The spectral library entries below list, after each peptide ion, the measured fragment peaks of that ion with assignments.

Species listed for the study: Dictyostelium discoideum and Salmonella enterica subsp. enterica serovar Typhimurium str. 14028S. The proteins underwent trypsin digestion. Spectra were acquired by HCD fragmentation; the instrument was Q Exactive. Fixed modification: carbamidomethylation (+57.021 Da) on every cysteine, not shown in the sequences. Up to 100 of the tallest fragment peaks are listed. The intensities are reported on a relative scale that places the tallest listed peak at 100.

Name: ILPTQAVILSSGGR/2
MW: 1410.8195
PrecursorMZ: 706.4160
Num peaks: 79
100.19 5
101.07 18 imm. Q
102.05 36
107.05 7
110.07 10
120.08 20
129.10 39
130.09 6
136.08 34
143.12 8 int. AV-CO
147.11 22
159.08 5
159.09 7
169.10 6
171.11 19 int. AV
173.13 7 int. LS-CO
175.12 10 y1
181.10 8 int. PT-H2O
185.13 24
185.16 5
186.12 6
197.13 5
199.11 28 int. PT
199.18 46 a2
201.12 22 int. LS
204.13 37
212.10 5 int. TQ-H2O
213.12 34
215.14 7
217.08 7
219.14 5
225.12 6
227.17 12 b2
229.12 8
230.11 8 int. TQ
240.10 6
241.08 5
243.13 19
249.16 5
259.09 10
261.16 6
289.16 6 y3
299.17 7 int. QAV
309.15 29 int. PTQ-H2O
313.19 5
315.16 8
327.16 23 int. PTQ
328.92 4
333.18 26
342.16 10
380.19 6
396.81 5
398.20 39 int. PTQA
446.26 6
463.23 48 y5
464.22 7
469.27 6
471.21 6
485.27 10 y10-H2O²⁺
497.27 20 int. PTQAV
511.22 5
576.31 58 y6
593.33 59 y12²⁺
688.29 6
689.39 100 y7
719.37 5
739.36 7
766.34 5
788.46 54 y8
859.49 59 y9
887.42 6
940.44 30
944.94 6
987.55 38 y10
1069.48 10
1088.59 25
1089.53 5
1185.66 65 y12
1186.64 22
Est. probability: 0.99